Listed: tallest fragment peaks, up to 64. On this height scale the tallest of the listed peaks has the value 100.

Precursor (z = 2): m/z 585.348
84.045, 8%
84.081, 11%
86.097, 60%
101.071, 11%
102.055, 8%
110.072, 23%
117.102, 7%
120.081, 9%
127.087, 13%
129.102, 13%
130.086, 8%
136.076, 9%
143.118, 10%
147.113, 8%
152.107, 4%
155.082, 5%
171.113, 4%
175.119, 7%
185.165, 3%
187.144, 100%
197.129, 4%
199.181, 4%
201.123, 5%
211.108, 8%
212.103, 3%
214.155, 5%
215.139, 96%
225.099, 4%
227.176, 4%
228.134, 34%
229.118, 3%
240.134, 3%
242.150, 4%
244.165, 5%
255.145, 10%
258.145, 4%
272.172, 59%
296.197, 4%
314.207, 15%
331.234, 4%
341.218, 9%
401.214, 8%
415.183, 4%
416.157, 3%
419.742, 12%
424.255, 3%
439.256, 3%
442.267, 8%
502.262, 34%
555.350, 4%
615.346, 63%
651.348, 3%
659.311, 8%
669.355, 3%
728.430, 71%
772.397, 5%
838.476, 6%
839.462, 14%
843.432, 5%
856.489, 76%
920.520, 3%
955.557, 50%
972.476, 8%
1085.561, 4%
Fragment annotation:
175.119: y1
272.172: y2
401.214: y3
502.262: y4
615.346: y5
728.430: y6
856.489: y7
955.557: y8
215.139: b2
314.207: b3
442.267: b4
555.350: b5
255.145: y2-NH3
838.476: y7-H2O
839.462: y7-NH3
419.742: y7-H2O++
197.129: b2-H2O
296.197: b3-H2O
424.255: b4-H2O
187.144: a2
199.181: internal-IL-CO
214.155: internal-QI-CO
227.176: internal-IL
228.134: internal-VQ
242.150: internal-QI
341.218: internal-LVQ
84.045: immonium E-H2O
86.097: immonium L/I
101.071: immonium Q
102.055: immonium E
Interpretation: TLVQILTEPR
How sure: very strong, 99%
Close rivals: none
Share of listed intensity explained: 79%
Bond coverage: 8 of 9
Organism: Homo sapiens
Neutral mass: 1168.681 Da

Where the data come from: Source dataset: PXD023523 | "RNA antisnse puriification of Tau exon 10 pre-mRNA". The sample material stems from Homo sapiens. Recorded for this sample: strain: SH-SY5Y; material: cells; genotype: stably expressing Tau minigene; treatment: Tau minigene pre-mRNA probe pull-down; extract: RNA antisense purification after UV crosslinking. The sample was digested using trypsin. Run on Q Exactive HF, fragmented with HCD.